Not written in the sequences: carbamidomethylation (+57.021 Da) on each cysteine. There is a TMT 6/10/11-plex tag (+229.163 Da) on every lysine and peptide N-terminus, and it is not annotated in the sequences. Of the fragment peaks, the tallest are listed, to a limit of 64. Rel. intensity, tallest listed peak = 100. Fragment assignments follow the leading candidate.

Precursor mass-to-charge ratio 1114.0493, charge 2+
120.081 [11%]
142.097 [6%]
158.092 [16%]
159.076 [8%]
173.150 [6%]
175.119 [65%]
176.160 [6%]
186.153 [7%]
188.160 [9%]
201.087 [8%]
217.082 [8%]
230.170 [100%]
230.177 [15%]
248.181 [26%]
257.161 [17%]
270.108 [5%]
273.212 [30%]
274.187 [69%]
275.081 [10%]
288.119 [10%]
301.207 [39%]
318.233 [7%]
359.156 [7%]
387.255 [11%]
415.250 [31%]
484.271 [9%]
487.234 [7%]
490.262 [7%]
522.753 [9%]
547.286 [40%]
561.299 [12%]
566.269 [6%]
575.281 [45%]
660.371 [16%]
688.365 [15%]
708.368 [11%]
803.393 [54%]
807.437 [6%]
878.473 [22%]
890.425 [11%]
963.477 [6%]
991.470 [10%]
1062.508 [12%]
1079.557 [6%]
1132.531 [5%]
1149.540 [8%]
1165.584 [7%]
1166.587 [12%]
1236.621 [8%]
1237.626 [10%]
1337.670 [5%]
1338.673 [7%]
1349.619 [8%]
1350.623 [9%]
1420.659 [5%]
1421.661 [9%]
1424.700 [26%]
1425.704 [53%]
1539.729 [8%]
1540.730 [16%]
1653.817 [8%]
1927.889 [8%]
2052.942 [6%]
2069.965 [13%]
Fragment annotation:
- 175.12: y1 +R
- 274.19: y2 +V
- 490.26: y4 +SE
- 561.30: y5 +A
- 708.37: y6 +F
- 807.44: y7 +V
- 878.47: y8 +A
- 1165.58: y11 +SAE
- 1236.62: y12 +A
- 1337.67: y13 +T
- 1424.70: y14 +S
- 1539.73: y15 +D
- 301.21: b1 +A
- 415.25: b2 +N
- 575.28: b3 +C
- 688.37: b4 +I
- 803.39: b5 +D
- 890.43: b6 +S
- 991.47: b7 +T
- 1062.51: b8 +A
- 1149.54: b9 +S
- 1349.62: b11 +AE
- 1420.66: b12 +A
- 158.09: y1-NH3
- 257.16: y2-NH3
- 273.21: a1
- 387.26: a2
- 547.29: a3
- 660.37: a4
- 963.48: a7
- 159.08: int(AS)
- 201.09: int(AE)
- 217.08: int(SE)
- 270.11: int(SAE-H2O)
- 275.08: int(NC)
- 288.12: int(SAE)
- 359.16: int(ASAE)
- 120.08: imm. F
- 230.17: intact tag
- 1237.63: y12 iso1
- 1338.67: y13 iso1
- 1350.62: b11 iso1
- 1421.66: b12 iso1
Potential peptides:
1. ANCIDSTASAEAVFASEVR	0.99
Modified residues: only the fixed ones; Chemical formula: C90[13C]4H152N25[15N]O34S; Calculated mass: 2226.0790 Da; Error: +2.3 ppm; Intensity explained: 77%; Backbone bonds with an ion: 16 of 18; From protein: RNA 2'-O-methyltransferase FBLL1 (Fbll1, Q80WS3); Taxon: Mus musculus; Precursor neutral mass: 2226.084 Da

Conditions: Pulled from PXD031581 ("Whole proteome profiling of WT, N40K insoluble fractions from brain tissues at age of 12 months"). The biological material was derived from Mus musculus. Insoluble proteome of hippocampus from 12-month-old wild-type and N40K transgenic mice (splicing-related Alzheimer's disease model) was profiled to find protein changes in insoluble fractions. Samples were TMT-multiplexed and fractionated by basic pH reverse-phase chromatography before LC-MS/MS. Experimental condition: run type: fraction series; material: hippocampus; time: 12 months of age; extract: RIPA-insoluble fraction (8 M urea, 2% SDS); tmt mix: wild type and N40K transgenic; fraction: 30. The protease used was trypsin. Peptides were fragmented with HCD and the spectra were recorded on Q Exactive HF.